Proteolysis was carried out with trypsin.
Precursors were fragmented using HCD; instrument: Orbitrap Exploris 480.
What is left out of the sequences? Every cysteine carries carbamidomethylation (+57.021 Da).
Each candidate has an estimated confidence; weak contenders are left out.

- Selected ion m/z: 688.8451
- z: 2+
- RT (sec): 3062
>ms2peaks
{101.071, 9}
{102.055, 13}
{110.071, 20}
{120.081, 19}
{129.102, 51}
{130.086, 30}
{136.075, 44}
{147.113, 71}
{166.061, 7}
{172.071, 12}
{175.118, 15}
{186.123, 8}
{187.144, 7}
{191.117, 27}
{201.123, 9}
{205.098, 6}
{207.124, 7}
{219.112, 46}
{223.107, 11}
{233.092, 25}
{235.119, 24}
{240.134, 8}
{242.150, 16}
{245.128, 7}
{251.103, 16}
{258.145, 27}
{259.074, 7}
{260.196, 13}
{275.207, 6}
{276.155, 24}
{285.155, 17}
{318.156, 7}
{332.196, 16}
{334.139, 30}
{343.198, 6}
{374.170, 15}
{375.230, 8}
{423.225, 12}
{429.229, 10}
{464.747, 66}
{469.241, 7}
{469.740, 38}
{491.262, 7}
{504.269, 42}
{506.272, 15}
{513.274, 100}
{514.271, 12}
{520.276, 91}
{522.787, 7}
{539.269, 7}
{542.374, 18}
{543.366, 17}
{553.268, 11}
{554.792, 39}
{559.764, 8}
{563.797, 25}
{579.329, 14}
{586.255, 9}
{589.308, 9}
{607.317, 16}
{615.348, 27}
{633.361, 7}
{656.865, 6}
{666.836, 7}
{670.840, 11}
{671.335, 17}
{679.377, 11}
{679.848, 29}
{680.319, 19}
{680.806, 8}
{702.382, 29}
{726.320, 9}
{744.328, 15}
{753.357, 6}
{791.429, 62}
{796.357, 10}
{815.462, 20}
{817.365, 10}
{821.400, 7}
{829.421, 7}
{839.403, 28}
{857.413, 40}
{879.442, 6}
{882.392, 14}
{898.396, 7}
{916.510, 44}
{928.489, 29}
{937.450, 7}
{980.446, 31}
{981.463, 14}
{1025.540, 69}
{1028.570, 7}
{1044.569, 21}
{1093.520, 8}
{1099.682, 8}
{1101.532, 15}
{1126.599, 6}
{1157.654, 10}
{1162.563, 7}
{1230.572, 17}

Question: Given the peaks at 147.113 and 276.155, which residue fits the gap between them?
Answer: They sit 129.042 apart, and that matches glutamate (E) (residue mass 129.043).

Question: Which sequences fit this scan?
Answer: YSTPHGTIPFEK - 99%

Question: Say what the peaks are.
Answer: y1+ = 147.113 | y2+ = 276.155 | y3+ = 423.225 | y4+ = 520.276 | y5+ = 633.361 | y7+ = 791.429 | y8+ = 928.489 | y8++ = 464.747 | y9+ = 1025.540 | y9++ = 513.274 | y10+ = 1126.599 | y10++ = 563.797 | y11++ = 607.317 | b2+ = 251.103 | b5+ = 586.255 | b7+ = 744.328 | b8+ = 857.413 | b10+ = 1101.532 | b11+ = 1230.572 | y1-H2O+ = 129.102 | y1-NH3+ = 130.086 | y2-H2O+ = 258.145 | y5-H2O+ = 615.348 | y9-H2O++ = 504.269 | y10-H2O++ = 554.792 | b2-H2O+ = 233.092 | b3-H2O+ = 334.139 | b7-H2O+ = 726.320 | b8-H2O+ = 839.403 | a2+ = 223.107 | a8+ = 829.421 | PH-CO internal = 207.124 | PH internal = 235.119 | PF internal = 245.128 | PFE internal = 374.170 | PHGTI internal = 506.272 | imm. E = 102.055 | imm. H = 110.071 | imm. F = 120.081 | imm. Y = 136.075
Probable second peptide in the scan: AFLQTLSPENKK, 2+, precursor 688.38. Ions: b2+ = 219.112 | y2+ = 275.207 | b3+ = 332.196 | y6+ = 702.382 | y7+ = 815.462 | y8+ = 916.510 | y9+ = 1044.569 | y10+ = 1157.654